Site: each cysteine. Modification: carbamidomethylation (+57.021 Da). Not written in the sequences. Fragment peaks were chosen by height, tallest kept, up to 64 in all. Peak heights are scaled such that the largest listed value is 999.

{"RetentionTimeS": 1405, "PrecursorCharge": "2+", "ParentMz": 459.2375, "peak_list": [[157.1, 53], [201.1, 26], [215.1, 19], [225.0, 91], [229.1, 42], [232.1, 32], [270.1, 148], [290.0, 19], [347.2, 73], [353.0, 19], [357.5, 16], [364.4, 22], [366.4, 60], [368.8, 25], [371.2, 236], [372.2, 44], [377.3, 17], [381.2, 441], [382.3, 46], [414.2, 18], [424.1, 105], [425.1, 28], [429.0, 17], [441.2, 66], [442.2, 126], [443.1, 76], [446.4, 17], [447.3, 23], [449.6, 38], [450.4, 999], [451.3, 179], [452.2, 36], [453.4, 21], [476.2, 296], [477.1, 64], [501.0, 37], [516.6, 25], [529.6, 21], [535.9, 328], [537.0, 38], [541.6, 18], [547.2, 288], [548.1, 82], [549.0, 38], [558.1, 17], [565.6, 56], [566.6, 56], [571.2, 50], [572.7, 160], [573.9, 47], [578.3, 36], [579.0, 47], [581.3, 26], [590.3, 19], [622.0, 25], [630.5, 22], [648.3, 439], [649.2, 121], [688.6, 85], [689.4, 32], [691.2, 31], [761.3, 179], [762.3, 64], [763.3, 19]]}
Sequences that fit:
* GVLTAEDGR: 99%
Calculated mass: 916.4614 Da
Precursor mass error: -1.0 ppm
Backbone bonds with an ion: 6 of 8
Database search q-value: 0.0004
Neutral mass: 916.460 Da
Explained peaks: 232.1 -> y2, 270.1 -> b3, 347.2 -> y3, 371.2 -> b4, 372.2 -> b4 M+1, 381.2 -> y7(2+), 424.1 -> b5-H2O, 425.1 -> b5-H2O M+1, 442.2 -> b5, 450.4 -> precursor-H2O(2+), 476.2 -> y4, 477.1 -> y4 M+1, 547.2 -> y5, 548.1 -> y5 M+1, 648.3 -> y6, 649.2 -> y6 M+1, 761.3 -> y7, 762.3 -> y7 M+1

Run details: Digestion protease: trypsin. MS/MS fragmentation: CID. Fragment m/z values are accurate only to about 0.5.